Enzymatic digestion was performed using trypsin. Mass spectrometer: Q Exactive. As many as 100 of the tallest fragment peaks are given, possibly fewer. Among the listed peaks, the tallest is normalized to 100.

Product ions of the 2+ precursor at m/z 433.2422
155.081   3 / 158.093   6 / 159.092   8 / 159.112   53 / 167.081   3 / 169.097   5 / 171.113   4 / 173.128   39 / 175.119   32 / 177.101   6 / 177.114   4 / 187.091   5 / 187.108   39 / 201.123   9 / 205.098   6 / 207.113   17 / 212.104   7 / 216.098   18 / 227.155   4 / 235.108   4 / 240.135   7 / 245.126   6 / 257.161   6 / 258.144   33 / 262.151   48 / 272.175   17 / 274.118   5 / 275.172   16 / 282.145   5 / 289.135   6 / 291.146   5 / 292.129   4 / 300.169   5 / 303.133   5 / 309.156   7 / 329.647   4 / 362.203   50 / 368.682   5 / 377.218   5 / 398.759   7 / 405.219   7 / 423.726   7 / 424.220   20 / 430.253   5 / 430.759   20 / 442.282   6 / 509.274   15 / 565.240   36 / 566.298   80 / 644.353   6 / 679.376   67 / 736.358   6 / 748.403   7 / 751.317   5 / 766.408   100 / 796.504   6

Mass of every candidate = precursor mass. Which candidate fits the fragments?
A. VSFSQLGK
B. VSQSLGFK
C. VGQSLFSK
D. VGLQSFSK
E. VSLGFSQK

Answer: E
How many b and y ions does each candidate match? 3 for A, 3 for B, 1 for C, 1 for D and 7 for E.

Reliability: high
Marked peaks: y7 at 766.408 | y5 at 566.298 | y6 at 679.376 | a2 at 159.112 | y3 at 362.203 | b2 at 187.108 | internal SL-CO at 173.128 | y2-NH3 at 258.144 | internal SQ at 216.098 | internal FS-CO at 207.113 | y2 at 275.172 | y4 at 509.274 | internal SL at 201.123 | y7-H2O at 748.403 | internal GF at 205.098 | y2-H2O at 257.161 | internal GF-CO at 177.101 | internal GFS-H2O at 274.118 | b2-H2O at 169.097 | internal GFS at 292.129 | internal LG at 171.113 | internal FS at 235.108